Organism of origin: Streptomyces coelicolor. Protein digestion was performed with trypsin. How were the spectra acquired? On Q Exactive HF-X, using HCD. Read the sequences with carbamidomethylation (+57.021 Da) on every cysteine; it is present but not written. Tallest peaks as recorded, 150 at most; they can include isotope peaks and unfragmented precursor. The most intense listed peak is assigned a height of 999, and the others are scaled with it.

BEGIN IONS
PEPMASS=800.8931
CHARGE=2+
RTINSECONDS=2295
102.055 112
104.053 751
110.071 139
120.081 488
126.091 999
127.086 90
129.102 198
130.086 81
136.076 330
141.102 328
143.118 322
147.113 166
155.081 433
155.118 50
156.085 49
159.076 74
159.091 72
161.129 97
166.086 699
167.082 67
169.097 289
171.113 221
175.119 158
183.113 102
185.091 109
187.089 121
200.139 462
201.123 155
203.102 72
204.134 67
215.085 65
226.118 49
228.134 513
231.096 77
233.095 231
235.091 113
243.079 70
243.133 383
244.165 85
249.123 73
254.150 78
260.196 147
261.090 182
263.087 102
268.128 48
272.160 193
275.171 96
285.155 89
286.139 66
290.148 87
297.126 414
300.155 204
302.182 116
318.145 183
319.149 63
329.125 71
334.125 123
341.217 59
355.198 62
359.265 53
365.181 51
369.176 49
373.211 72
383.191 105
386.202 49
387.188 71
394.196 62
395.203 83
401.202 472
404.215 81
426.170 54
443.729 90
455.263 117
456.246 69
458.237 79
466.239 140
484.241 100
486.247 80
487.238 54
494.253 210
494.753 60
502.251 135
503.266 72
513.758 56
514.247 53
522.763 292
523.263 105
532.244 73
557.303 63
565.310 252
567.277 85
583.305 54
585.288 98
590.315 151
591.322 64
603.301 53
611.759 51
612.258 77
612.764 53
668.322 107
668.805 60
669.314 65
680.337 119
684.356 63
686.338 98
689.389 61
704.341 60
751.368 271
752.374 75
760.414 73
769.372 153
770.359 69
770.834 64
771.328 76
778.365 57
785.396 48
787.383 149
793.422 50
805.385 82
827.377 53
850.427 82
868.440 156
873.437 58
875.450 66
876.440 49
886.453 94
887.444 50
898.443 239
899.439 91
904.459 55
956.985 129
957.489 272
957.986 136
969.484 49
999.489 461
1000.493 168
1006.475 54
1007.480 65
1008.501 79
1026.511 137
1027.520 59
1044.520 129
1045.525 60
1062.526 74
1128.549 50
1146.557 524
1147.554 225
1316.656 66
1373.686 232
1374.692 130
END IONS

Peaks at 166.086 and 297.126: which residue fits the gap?
Observed 131.040, residue mass 131.040, matched to methionine (M).

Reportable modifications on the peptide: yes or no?
The answer is yes: acetylation on K3.

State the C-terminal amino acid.
F = phenylalanine.

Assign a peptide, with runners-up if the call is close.
TEK(+42.01)TTTTVTGIEMF (prob. 99%)

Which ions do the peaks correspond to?
102.06 immonium E, 104.05 immonium M, 120.08 immonium F, 126.09 immonium K(ac)-NH3, 143.12 immonium K(ac), 166.09 y1, 203.10 a2, 231.10 b2, 254.15 internal TGI-H2O, 272.16 internal TGI, 297.13 y2, 300.16 internal GIE, 373.21 a3, 383.19 b3-H2O, 394.20 b7-H2O 2+, 401.20 b3, 426.17 y3, 443.73 b8-H2O 2+, 484.24 b4-H2O, 494.25 b9-H2O 2+, 494.75 b9-H2O 2+ 13C, 502.25 b4, 503.27 b9 2+, 522.76 b10-H2O 2+, 523.26 b10-H2O 2+ 13C, 585.29 b5-H2O, 603.30 b5, 686.34 b6-H2O, 704.34 b6, 778.37 y7-H2O, 787.38 b7-H2O, 805.39 b7, 886.45 b8-H2O, 887.44 b8-NH3, 904.46 b8, 1044.52 b10-H2O, 1045.53 b10-H2O 13C, 1062.53 b10

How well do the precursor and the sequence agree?
Against the calculated m/z of 800.8924, the error is +0.9 ppm.

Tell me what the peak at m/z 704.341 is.
The identity of the m/z 704.341 peak is b6: the first 6 residues (TEKTTT), charge 1+.